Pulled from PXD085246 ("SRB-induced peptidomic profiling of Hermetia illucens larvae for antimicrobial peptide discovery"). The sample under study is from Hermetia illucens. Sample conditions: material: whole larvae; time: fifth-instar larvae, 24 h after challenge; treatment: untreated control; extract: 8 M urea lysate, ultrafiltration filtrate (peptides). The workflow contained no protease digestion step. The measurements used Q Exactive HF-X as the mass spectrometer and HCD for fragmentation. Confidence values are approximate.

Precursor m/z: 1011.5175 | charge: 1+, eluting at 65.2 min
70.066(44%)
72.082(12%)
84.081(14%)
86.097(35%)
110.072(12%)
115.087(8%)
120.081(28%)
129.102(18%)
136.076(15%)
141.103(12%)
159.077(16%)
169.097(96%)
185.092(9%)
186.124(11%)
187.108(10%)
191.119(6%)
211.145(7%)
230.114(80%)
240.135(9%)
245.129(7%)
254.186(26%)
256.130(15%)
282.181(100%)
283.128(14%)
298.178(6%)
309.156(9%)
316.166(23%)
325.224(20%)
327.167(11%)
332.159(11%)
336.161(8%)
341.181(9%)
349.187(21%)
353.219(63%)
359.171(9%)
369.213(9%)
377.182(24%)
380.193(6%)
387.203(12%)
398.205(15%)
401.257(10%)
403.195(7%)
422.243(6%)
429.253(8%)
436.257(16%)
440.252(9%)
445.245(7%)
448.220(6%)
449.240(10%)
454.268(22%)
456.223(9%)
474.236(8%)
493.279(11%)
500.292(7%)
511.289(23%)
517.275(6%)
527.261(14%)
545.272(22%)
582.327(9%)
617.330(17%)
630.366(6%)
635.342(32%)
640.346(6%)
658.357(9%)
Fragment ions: imm P at 70.066, imm L/I at 86.097, imm F at 120.081, imm Y at 136.076, b2 at 159.077, b3 at 230.114, PAI internal at 282.181, y2 at 283.128, AFP internal at 316.166, a4 at 349.187, PAIA internal at 353.219, b4 at 377.182, AAFP internal at 387.203, FPAI internal at 429.253, y4-H2O at 449.240, PAIAT internal at 454.268, b5-H2O at 456.223, b5 at 474.236, a6 at 517.275, b6-H2O at 527.261, b6 at 545.272, y6-H2O at 617.330, a7 at 630.366, y6 at 635.342, b7-H2O at 640.346, b7 at 658.357
Possible sequences: {"SAAFPAIATY": "confident"}
Elemental formula: C48H70N10O14; Bonds covered: 7 of 9; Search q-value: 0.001; Protein's organism: Hermetia illucens; Measured neutral mass: 1010.510 Da